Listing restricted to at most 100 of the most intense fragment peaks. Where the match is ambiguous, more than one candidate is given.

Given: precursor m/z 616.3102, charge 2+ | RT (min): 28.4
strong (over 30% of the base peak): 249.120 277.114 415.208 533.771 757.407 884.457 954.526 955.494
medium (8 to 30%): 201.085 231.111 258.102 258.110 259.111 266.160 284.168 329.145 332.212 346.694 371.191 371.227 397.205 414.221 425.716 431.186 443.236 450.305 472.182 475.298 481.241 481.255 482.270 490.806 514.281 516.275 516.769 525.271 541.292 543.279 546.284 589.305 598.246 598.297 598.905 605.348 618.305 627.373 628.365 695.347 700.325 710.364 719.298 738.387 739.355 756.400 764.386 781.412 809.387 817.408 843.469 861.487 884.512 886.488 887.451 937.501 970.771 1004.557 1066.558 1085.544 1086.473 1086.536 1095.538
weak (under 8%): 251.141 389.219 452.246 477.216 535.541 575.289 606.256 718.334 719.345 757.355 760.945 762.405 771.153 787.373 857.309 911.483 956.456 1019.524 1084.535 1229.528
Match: FEAGAEIVMHK (prob. 0.99)
Monoisotopic mass: 1230.6067 Da
Mass error: -0.7 ppm
Matched intensity: 38%
Bond coverage: 8 of 10
From protein: DUF4136 domain-containing protein (CCNA_00124, A0A0H3C597)
Residues: 155-165
Precursor neutral mass: 1230.606 Da
Peak labels: 284.17 (y2), 415.21 (y3), 514.28 (y4), 756.40 (y6), 414.22 (y7++), 884.46 (y8), 955.49 (y9), 1084.54 (y10), 277.11 (b2), 718.33 (b7), 817.41 (b8), 266.16 (y2-H2O), 738.39 (y6-H2O), 533.77 (y10-H2O++), 700.33 (b7-H2O), 249.12 (a2), 329.15 (int(EAGA)), 371.19 (int(GAEI)), 481.26 (int(IVMH)), 1085.54 (y10 isotope)

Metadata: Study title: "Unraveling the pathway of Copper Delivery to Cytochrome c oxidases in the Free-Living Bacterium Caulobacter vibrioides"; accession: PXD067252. Sample: Caulobacter vibrioides NA1000. The sample: strain: NA1000; material: whole cells. enzyme=trypsin. Data acquired on timsTOF Pro.